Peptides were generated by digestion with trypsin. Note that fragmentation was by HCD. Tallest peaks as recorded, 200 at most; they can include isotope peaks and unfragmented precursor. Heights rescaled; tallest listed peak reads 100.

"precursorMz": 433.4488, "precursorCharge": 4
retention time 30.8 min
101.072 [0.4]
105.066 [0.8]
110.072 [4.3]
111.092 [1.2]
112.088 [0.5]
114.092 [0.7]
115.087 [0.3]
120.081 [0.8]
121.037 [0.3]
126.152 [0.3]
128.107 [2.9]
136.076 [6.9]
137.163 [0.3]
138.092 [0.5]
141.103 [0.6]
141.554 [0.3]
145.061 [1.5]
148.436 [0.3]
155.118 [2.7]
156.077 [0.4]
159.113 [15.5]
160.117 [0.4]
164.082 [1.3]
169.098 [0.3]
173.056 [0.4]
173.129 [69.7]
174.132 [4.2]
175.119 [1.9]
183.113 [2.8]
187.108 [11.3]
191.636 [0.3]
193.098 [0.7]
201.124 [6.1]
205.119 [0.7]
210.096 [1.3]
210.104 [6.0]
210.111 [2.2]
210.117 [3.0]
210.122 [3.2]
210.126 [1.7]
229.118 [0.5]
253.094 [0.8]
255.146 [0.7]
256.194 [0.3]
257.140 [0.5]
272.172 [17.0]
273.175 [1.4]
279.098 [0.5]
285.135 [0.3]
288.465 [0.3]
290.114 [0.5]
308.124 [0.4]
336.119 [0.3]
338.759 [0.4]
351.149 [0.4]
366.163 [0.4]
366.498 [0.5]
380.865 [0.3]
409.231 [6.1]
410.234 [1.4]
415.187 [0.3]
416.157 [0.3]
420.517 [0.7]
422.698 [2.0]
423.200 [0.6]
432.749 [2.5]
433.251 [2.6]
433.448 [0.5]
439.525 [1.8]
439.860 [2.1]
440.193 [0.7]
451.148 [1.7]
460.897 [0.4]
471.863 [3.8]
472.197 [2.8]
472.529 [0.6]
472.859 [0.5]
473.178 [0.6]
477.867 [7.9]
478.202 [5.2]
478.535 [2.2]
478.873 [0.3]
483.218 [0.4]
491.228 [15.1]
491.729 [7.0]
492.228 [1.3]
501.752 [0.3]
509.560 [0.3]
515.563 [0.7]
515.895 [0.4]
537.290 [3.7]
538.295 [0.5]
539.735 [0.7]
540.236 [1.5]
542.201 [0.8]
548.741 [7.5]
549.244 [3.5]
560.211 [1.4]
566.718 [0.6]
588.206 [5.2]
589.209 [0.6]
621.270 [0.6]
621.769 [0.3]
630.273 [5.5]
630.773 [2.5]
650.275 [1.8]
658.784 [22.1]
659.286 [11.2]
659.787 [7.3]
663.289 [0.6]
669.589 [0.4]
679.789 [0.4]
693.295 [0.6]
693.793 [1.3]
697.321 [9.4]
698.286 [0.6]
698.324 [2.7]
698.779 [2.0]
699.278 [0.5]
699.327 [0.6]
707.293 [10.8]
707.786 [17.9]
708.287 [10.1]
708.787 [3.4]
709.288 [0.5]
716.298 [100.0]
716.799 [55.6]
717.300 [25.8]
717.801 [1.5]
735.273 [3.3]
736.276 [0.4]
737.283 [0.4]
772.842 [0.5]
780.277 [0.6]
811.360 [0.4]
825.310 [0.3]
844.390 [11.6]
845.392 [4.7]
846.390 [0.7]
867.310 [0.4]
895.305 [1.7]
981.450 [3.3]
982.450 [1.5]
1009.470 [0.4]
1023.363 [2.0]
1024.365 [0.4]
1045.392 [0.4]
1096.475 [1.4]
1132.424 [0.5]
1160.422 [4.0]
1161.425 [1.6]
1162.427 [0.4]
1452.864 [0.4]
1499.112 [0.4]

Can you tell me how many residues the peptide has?
The peptide is 14 residues long.

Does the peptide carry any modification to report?
Yes. The peptide carries the following: deamidation on N4 and carbamidomethylation on C10.

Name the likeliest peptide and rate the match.
1) VSIN(+0.98)GYDHFC(+57.02)QHPR, firm

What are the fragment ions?
y1 at 175.119 | y2 at 272.172 | y3 at 409.231 | y3^2 at 205.119 | y4 at 537.290 | y5 at 697.321 | y6 at 844.390 | y6^2 at 422.698 | y7 at 981.450 | y7^2 at 491.228 | y8 at 1096.475 | y8^2 at 548.741 | y8^3 at 366.163 | y9^2 at 630.273 | y9^3 at 420.517 | y10^2 at 658.784 | y10^3 at 439.525 | y11^2 at 716.298 | y11^3 at 477.867 | y12^2 at 772.842 | y12^3 at 515.563 | b2 at 187.108 | y2-17 at 255.146 | y8-18^2 at 539.735 | y9-18^2 at 621.270 | y10-17^2 at 650.275 | y11-18^2 at 707.293 | y11-17^2 at 707.786 | b2-18 at 169.098 | a2 at 159.113 | precursor^4 at 433.448 | int(N(+0.98)G-28) at 145.061 | int(N(+0.98)G) at 173.056 | int(SI-28) at 173.129 | int(SI-18) at 183.113 | int(SI) at 201.124 | int(IN(+0.98)) at 229.118 | int(DH) at 253.094 | int(HF-28) at 257.140 | int(YD) at 279.098 | int(HF) at 285.135 | int(N(+0.98)GY) at 336.119 | int(YDH) at 416.157 | int(N(+0.98)GYD) at 451.148 | int(GYDH) at 473.178 | Q immonium at 101.072 | H immonium at 110.072 | R-17 immonium at 112.088 | F immonium at 120.081 | Y immonium at 136.076 | a2 iso1 at 160.117 | int(SI-28) iso1 at 174.132 | y2 iso1 at 273.175 | y8^3 iso1 at 366.498 | y3 iso1 at 410.234 | y6^2 iso1 at 423.200 | y10^3 iso1 at 439.860 | y10^3 iso2 at 440.193 | y11^3 iso1 at 478.202 | y11^3 iso2 at 478.535 | y11^3 iso3 at 478.873 | y7^2 iso1 at 491.729 | y7^2 iso2 at 492.228 | y12^3 iso1 at 515.895 | y4 iso1 at 538.295 | y8^2 iso1 at 549.244 | y9-18^2 iso1 at 621.769 | y9^2 iso1 at 630.773 | y10^2 iso1 at 659.286 | y10^2 iso2 at 659.787 | y5 iso1 at 698.324 | y5 iso2 at 699.327 | y11-17^2 iso1 at 708.287 | y11-17^2 iso2 at 708.787 | y11-17^2 iso3 at 709.288 | y11^2 iso1 at 716.799 | y11^2 iso2 at 717.300 | y11^2 iso3 at 717.801 | y6 iso1 at 845.392 | y6 iso2 at 846.390 | y7 iso1 at 982.450

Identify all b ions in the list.
b2.

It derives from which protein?
E3 ubiquitin-protein ligase RNF216 (RNF216, Q9NWF9), residues 705 to 718.